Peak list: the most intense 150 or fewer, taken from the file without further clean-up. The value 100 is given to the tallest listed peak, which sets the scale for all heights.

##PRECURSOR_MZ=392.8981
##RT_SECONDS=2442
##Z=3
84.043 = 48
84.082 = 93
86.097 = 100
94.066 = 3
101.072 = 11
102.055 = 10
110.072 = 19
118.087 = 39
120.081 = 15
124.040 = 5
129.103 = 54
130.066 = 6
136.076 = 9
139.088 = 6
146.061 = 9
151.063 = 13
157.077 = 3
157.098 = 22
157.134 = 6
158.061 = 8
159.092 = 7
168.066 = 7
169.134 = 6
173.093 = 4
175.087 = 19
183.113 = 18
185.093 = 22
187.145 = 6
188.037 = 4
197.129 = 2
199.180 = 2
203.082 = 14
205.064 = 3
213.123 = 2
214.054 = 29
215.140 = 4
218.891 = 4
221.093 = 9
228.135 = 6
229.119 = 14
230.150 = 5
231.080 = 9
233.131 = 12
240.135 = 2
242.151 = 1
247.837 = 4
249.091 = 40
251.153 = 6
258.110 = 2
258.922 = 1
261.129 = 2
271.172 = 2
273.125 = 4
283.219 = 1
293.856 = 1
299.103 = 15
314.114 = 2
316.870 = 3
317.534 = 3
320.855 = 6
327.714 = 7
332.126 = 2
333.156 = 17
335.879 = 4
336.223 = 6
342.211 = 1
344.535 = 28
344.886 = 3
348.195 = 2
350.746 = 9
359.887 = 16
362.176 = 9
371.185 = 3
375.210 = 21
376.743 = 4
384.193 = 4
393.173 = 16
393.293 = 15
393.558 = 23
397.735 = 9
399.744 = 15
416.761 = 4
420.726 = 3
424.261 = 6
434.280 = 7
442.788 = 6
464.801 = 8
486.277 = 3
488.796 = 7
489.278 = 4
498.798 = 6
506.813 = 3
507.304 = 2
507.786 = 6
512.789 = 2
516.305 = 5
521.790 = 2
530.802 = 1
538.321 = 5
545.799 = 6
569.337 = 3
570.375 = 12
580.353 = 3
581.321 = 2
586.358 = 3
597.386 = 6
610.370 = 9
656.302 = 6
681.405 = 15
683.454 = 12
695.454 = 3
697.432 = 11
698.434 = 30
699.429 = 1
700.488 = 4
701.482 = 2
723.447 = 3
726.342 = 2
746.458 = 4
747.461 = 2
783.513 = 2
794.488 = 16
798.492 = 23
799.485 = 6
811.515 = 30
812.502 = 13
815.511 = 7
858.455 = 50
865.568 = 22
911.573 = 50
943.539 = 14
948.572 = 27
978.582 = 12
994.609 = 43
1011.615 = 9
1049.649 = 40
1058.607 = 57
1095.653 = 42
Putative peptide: TM[+15.9949]ITKRLAQV
Conf.: 99%
Elemental formula: C50H93N15O15S
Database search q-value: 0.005
From protein: ER membrane protein complex subunit 1 (EMC1, Q8N766)
Precursor neutral mass: 1175.672 Da
Residues the ladder does not order: T4-Q9
Fragment assignments:
mz,ion
84.043,immonium Q-NH3
84.082,immonium K-NH3
86.097,immonium L/I
101.072,immonium Q
118.087,y1
185.093,b2-CH4SO
228.135,y2-H2O
229.119,y2-NH3
231.080,b2-H2O
249.091,b2
362.176,b3
399.744,y7-NH3++
464.801,y8++
521.790,b9-NH3++
538.321,y9++
569.337,y5-NH3
697.432,y6-NH3
798.492,y7-NH3
815.511,y7
911.573,y8-NH3
1058.607,y9-NH3

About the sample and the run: Sample: Homo sapiens. Sample details: extract: MHC class I immunoprecipitated peptides. Protease: none. The mass spectrometer was orbitrap.